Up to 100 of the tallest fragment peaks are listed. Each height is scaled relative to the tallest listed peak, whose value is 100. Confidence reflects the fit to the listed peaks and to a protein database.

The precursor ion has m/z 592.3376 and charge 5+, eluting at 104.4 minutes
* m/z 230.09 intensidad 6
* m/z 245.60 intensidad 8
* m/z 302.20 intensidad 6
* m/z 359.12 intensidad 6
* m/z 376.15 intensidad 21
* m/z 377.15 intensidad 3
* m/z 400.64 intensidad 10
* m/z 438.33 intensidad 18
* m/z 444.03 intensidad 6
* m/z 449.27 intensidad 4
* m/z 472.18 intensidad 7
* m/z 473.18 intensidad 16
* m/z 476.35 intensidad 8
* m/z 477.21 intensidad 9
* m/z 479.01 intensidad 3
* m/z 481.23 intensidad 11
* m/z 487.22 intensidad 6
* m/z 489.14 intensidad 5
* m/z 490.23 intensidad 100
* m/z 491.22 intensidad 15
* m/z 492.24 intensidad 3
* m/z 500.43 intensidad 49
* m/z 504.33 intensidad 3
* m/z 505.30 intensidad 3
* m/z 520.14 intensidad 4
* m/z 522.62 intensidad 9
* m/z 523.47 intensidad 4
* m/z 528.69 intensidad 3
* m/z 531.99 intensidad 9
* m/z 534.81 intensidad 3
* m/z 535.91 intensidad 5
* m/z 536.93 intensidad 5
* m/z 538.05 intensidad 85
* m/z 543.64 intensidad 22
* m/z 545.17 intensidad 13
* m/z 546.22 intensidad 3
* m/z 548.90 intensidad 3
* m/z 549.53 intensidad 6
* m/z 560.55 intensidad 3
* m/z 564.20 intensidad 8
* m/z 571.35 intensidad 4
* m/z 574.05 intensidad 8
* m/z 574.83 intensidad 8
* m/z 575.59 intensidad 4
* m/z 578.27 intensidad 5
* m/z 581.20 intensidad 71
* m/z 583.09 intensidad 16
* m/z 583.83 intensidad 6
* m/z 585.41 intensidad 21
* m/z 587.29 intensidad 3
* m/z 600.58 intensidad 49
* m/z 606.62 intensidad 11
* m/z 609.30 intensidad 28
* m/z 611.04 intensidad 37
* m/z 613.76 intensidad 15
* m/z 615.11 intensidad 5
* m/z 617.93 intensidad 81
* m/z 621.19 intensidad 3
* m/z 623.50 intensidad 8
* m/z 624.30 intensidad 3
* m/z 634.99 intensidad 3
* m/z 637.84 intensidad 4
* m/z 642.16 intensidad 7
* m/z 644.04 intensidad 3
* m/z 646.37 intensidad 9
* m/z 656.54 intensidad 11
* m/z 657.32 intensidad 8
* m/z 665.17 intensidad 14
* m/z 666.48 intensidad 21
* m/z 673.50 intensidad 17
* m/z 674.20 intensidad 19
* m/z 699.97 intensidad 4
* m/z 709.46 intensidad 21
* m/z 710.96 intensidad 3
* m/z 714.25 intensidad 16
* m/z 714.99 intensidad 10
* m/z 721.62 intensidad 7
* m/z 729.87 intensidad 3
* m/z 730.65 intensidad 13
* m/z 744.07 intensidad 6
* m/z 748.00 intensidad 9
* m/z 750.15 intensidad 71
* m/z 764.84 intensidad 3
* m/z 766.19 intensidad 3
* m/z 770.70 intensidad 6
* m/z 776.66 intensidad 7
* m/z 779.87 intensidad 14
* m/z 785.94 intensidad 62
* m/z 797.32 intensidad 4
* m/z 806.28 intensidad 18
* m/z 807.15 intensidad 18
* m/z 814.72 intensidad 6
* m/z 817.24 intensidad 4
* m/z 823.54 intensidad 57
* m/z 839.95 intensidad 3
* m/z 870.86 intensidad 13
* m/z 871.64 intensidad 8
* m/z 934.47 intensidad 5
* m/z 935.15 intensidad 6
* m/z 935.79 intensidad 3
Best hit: (+229.16)-K(+229.16)TPMGIILDALEQQEDNINK(+229.16)
Certainty: 0.99
Could also be: nothing close
Elemental formula: C121[13C]12H224N29[15N]3O40S; Calculated mass: 2956.6512 Da; Precursor mass error: +0.1 ppm; Share of listed intensity explained: 30%; Organism: Mus musculus; Order taken from the database: T2-I7, D9-A10, L11-E12, E15-I18
Marked peaks: 490.23: y2+ | 750.15: b10++ | 823.54: y12++ | 600.58: b7++ | 609.30: y8++ | 376.15: y1+ | 585.41: y3-H2O+ | 473.18: y2-NH3+ | 491.22: y2+ M+1 | 870.86: b12++ or y13-H2O++ | 730.65: y10++ | 481.23: y6++ | 377.15: y1+ M+1 | 587.29: b1+

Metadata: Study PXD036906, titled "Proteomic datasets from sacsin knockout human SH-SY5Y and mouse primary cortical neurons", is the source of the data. Sample organism: Mus musculus. The protease here was trypsin. Fragmentation was done with CID. MS2 resolution: low (0.5 m/z tolerance).